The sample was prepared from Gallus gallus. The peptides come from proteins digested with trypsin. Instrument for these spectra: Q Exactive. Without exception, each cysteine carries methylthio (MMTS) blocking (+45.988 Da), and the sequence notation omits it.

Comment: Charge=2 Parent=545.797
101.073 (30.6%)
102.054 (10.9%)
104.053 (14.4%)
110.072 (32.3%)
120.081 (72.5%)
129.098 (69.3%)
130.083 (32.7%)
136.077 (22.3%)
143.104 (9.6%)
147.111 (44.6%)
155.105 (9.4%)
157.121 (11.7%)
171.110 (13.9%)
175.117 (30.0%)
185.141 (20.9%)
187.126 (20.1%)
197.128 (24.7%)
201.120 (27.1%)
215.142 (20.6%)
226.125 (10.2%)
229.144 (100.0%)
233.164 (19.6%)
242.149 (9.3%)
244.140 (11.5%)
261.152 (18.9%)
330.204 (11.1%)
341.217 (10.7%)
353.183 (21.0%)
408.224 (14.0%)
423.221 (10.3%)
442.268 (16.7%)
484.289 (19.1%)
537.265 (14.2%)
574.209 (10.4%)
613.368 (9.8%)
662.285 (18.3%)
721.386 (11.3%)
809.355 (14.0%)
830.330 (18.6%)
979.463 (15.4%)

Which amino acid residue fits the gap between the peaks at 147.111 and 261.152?
The two peaks differ by 114.041; this matches asparagine (N), residue mass 114.043.

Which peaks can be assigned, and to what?
E immonium: 102.054
F immonium: 120.081
y1: 147.111
b2: 242.149
y2: 261.152
b3-NH3: 353.183
y3: 408.224
y4: 537.265
y6: 721.386

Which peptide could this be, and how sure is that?
QLQAIEFNK (confident)

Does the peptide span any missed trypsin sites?
Count: 0.

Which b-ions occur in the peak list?
b2.

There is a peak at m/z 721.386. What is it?
It is y6 at m/z 721.386: the last 6 residues (AIEFNK), charge 1+.